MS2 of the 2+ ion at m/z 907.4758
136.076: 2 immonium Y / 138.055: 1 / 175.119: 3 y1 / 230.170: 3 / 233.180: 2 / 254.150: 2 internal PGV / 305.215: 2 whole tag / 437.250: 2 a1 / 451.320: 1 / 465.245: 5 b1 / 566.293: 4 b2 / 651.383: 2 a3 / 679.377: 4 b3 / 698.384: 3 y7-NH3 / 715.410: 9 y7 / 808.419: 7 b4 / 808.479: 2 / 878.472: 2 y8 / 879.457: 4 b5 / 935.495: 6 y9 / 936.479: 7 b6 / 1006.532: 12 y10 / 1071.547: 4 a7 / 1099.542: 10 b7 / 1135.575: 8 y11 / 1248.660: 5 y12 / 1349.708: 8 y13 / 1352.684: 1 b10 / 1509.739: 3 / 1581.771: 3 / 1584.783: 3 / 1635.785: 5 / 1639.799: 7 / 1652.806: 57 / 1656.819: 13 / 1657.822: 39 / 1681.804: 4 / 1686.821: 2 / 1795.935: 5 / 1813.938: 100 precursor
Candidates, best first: {"[TMTpro]-C[Carbamidomethyl]TIEAGYPGVLSSR": "99%"}
Modified residues: a TMTpro tag on the N-terminus and carbamidomethylation on C1 | Theoretical neutral mass: 1812.9365 Da | Precursor error: +0.3 ppm | Explained intensity: 59% | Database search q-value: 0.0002 | Protein's organism: Rattus norvegicus | Neutral mass: 1812.937 Da

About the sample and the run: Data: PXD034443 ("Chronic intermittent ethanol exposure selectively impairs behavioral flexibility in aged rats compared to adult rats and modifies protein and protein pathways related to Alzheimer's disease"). Source species: Rattus norvegicus. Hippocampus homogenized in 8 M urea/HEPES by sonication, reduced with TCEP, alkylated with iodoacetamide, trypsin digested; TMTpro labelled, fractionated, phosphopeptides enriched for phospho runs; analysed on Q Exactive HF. Conditions of this sample: material: hippocampus; time: young adult (8 weeks old at start); tmt mix: ethanol gavage and water gavage rats; fraction: 1. Peptides were produced with trypsin as the protease. The spectra were recorded on Q Exactive HF.